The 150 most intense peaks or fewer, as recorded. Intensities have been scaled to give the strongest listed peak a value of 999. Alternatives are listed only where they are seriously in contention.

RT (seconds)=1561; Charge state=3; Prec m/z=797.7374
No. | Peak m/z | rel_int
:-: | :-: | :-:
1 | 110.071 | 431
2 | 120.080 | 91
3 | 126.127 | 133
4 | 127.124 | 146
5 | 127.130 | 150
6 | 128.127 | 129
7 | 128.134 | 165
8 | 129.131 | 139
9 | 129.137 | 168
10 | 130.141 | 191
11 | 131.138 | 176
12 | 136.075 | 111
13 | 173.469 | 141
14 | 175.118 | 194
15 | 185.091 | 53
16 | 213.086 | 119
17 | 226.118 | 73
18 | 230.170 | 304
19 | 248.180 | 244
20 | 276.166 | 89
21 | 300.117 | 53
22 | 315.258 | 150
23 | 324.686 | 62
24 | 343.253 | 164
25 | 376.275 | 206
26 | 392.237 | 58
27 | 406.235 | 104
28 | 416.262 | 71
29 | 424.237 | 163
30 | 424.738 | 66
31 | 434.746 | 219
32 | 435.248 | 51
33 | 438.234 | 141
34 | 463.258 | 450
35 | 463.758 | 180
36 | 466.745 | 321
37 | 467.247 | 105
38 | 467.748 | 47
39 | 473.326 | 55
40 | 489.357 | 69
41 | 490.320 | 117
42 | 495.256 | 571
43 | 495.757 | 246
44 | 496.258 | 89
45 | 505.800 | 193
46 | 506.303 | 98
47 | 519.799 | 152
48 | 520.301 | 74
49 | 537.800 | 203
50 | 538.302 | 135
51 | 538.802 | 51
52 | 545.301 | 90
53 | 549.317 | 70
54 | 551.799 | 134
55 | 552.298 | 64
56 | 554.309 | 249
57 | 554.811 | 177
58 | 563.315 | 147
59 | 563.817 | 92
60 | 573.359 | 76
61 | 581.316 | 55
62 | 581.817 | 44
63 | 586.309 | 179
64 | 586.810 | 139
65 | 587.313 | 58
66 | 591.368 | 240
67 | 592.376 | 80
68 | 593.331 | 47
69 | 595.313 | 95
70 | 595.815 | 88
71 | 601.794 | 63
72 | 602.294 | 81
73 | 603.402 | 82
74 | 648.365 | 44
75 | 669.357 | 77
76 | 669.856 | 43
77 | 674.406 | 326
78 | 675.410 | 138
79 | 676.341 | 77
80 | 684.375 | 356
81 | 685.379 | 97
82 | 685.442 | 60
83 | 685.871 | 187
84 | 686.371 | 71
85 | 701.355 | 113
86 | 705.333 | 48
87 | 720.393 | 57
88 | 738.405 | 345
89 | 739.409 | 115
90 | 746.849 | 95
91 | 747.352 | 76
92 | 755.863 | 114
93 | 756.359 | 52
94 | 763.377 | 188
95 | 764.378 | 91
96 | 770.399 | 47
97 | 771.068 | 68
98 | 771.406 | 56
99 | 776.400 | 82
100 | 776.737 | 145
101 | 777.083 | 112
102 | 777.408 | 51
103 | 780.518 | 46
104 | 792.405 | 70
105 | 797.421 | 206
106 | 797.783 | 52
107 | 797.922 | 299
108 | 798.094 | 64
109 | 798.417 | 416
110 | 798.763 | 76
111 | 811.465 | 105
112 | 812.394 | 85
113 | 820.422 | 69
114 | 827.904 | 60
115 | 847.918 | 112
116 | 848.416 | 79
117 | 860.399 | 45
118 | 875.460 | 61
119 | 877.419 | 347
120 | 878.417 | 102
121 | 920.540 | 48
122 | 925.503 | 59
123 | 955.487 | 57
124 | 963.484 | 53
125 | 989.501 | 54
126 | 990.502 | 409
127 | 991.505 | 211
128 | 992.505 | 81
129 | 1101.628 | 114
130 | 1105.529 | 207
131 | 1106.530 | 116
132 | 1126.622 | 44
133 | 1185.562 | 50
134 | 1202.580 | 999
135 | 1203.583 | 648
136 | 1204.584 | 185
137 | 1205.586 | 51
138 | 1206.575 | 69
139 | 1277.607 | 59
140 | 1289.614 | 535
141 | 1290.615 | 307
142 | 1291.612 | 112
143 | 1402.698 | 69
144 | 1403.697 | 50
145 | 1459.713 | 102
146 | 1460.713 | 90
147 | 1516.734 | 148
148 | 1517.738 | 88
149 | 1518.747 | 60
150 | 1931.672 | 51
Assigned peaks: 175.118 -> y1, 416.262 -> y3, 545.301 -> y4, 676.341 -> y5, 763.377 -> y6, 877.419 -> y7, 990.502 -> y8, 1105.529 -> y9, 1202.580 -> y10, 601.794 -> y10++, 1289.614 -> y11, 1402.698 -> y12, 1459.713 -> y13, 1516.734 -> y14, 343.253 -> b1, 490.320 -> b2, 591.368 -> b3, 738.405 -> b4, 875.460 -> b5, 438.234 -> b5++, 466.745 -> b6++, 989.501 -> b7, 495.256 -> b7++, 551.799 -> b8++, 595.313 -> b9++, 701.355 -> b11++, 860.399 -> y7-NH3, 1185.562 -> y10-NH3, 573.359 -> b3-H2O, 674.406 -> b4-CH4SO, 720.393 -> b4-H2O, 811.465 -> b5-CH4SO, 925.503 -> b7-CH4SO, 586.309 -> b9-H2O++, 315.258 -> a1, 776.400 -> precursor-CH4SO+++, 185.091 -> internal-SP, 213.086 -> internal-PD, 300.117 -> internal-SPD, 110.071 -> H immonium, 120.080 -> F immonium, 230.170 -> intact tag, 126.127 -> reporter ion, 127.124 -> reporter ion, 127.130 -> reporter ion, 128.127 -> reporter ion, 128.134 -> reporter ion, 129.131 -> reporter ion, 129.137 -> reporter ion, 130.141 -> reporter ion, 131.138 -> reporter ion, 467.247 -> b6++ isotope, 467.748 -> b6++ 2nd isotope, 495.757 -> b7++ isotope, 496.258 -> b7++ 2nd isotope, 552.298 -> b8++ isotope, 586.810 -> b9-H2O++ isotope, 587.313 -> b9-H2O++ 2nd isotope, 592.376 -> b3 isotope, 595.815 -> b9++ isotope, 602.294 -> y10++ isotope, 675.410 -> b4-CH4SO isotope, 739.409 -> b4 isotope, 764.378 -> y6 isotope, 776.737 -> precursor-CH4SO+++ isotope, 878.417 -> y7 isotope, 991.505 -> y8 isotope, 992.505 -> y8 2nd isotope, 1106.530 -> y9 isotope, 1203.583 -> y10 isotope, 1204.584 -> y10 2nd isotope, 1205.586 -> y10 3rd isotope, 1290.615 -> y11 isotope, 1291.612 -> y11 2nd isotope, 1403.697 -> y12 isotope, 1460.713 -> y13 isotope, 1517.738 -> y14 isotope, 1518.747 -> y14 2nd isotope
Putative peptide: [+229.1629]-IFTM[+15.9949]HGGLSPDLNSMEQIR - confident
Mods: a TMT 6/10/11-plex tag on the N-terminus and oxidation on M4 | Chemical formula: C100[13C]4H168N27[15N]O32S2 | Monoisotopic mass: 2390.1925 Da | Explained intensity: 62% | Bonds covered: 17 of 18 | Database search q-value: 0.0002 | Protein match: Serine/threonine-protein phosphatase (CTHT_0069360, G0SHA9) | Position in protein: 169-187 | Order taken from the database: Q17-I18

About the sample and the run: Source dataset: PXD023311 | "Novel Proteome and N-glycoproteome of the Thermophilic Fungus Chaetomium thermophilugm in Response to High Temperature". The sample is from Thermochaetoides thermophila. The protein sample was treated with trypsin for digestion. Tandem mass spectra were obtained on Q Exactive Plus by means of HCD fragmentation.